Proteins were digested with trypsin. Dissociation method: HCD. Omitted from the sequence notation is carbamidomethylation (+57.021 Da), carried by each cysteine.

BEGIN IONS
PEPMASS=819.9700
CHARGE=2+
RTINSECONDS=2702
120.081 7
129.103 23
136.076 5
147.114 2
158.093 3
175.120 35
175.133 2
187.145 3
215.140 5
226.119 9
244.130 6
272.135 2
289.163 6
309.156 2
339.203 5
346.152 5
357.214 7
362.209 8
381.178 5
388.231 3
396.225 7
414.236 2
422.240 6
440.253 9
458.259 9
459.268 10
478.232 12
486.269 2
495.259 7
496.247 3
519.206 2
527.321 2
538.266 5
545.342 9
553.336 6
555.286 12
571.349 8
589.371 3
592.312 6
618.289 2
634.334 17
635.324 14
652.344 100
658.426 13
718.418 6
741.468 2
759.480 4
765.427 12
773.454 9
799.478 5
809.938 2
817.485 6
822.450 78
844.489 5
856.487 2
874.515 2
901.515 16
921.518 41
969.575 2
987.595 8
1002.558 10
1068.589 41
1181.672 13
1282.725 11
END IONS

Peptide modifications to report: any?
No reportable modification.

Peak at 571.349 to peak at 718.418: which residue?
The two peaks differ by 147.069; this matches phenylalanine (F), residue mass 147.068.

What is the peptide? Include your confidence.
LDKTLFVGLPPPADR, very high

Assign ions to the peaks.
120.081 imm. F | 158.093 y1-NH3 | 175.120 y1 | 187.145 int TL-CO | 215.140 int TL | 244.130 int DK | 272.135 y2-H2O | 339.203 b3-H2O | 357.214 b3 | 362.209 int TLF | 381.178 int PPAD | 440.253 b4-H2O | 458.259 b4 | 478.232 int PPPAD | 538.266 y5-NH3 | 553.336 b5-H2O | 555.286 y5 | 571.349 b5 | 634.334 y6-H2O | 635.324 y6-NH3 | 652.344 y6 | 718.418 b6 | 765.427 y7 | 799.478 b7-H2O | 817.485 b7 | 822.450 y8 | 856.487 b8-H2O | 874.515 b8 | 921.518 y9 | 969.575 b9-H2O | 987.595 b9 | 1068.589 y10 | 1282.725 y12

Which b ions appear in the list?
b3, b4, b5, b6, b7, b8 and b9.